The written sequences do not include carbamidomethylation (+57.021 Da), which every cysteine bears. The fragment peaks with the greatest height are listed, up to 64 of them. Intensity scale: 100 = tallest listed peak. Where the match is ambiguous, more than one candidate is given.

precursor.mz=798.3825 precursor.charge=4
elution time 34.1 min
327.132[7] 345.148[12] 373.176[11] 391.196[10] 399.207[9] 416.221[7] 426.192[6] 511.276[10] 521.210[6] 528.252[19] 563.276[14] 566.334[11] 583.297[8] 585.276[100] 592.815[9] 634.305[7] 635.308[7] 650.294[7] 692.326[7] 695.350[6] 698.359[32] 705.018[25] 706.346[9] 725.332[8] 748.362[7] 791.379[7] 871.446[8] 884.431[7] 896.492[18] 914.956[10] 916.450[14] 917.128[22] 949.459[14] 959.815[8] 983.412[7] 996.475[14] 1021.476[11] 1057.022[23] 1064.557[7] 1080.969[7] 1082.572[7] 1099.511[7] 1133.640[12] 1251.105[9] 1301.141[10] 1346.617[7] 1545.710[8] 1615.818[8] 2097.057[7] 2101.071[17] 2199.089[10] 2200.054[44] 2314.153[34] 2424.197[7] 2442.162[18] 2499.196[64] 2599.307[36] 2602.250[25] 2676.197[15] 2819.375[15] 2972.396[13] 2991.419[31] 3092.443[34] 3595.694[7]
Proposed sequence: VTN[Deamidated]GAFTGEISPGMIKDCGATWVVLGHSER, 0.80
Observed mass: 3189.501 Da
Ion assignments: {"373.176": "b4", "391.196": "y3", "399.207": "int. PGMI", "426.192": "b5-H2O", "528.252": "y4", "585.276": "y5", "692.326": "b7", "698.359": "y6", "705.018": "y19(3+)", "748.362": "y28(4+)", "896.492": "y8", "916.450": "y25(3+)", "1057.022": "y19(2+)", "1064.557": "y9-H2O", "1082.572": "y9", "1346.617": "b14-NH3", "2200.054": "y20", "2424.197": "y22-H2O", "2442.162": "y22", "2499.196": "y23", "2972.396": "y28-H2O"}

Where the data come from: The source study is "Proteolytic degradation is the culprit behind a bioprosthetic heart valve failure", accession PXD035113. Species of origin: Homo sapiens. Cleaved with trypsin. Measured on maXis.